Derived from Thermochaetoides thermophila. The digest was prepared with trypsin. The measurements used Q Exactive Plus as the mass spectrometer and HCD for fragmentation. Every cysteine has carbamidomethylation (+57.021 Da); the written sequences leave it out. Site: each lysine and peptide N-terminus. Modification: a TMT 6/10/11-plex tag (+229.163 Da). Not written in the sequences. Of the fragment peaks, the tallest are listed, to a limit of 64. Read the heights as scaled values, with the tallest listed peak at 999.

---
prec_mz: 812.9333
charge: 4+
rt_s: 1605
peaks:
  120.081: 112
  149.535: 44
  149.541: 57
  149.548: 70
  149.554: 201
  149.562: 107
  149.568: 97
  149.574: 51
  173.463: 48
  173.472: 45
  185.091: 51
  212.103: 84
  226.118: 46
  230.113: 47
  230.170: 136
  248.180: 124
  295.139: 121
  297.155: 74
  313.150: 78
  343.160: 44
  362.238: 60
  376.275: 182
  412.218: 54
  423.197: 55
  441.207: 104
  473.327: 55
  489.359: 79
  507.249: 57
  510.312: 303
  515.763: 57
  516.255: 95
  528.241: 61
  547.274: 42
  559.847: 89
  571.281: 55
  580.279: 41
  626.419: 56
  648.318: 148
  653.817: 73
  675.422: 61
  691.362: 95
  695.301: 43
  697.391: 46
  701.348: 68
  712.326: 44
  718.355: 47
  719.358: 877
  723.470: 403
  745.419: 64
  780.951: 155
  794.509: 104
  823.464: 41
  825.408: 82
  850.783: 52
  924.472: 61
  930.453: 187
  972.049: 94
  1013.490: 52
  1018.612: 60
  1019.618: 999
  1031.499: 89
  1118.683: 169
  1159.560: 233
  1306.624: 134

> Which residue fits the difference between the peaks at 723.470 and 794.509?
The spacing comes out at 71.039. That corresponds to alanine (A), residue mass 71.037.

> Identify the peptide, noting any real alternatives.
#1 MGETAPNTQFPSLNADNIVPQAPHIK, near certain

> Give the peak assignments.
376.275,y1
489.359,y2
626.419,y3
723.470,y4
362.238,y4++
794.509,y5
1019.618,y7
510.312,y7++
1118.683,y8
559.847,y8++
823.464,y13++
972.049,y16++
697.391,y17+++
547.274,b3
648.318,b4
719.358,b5
930.453,b7
1031.499,b8
1159.560,b9
1306.624,b10
701.348,b5-H2O
1013.490,b8-H2O
691.362,a5
185.091,internal-PS
212.103,internal-PN
226.118,internal-PQ
230.113,internal-TQ
295.139,internal-PNT-H2O
297.155,internal-PQA
313.150,internal-PNT
343.160,internal-DNI
412.218,internal-PSLN
441.207,internal-PNTQ
120.081,imm. F
230.170,intact tag

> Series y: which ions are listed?
y1, y2, y3, y4, y5, y7, y8, y13, y16 and y17.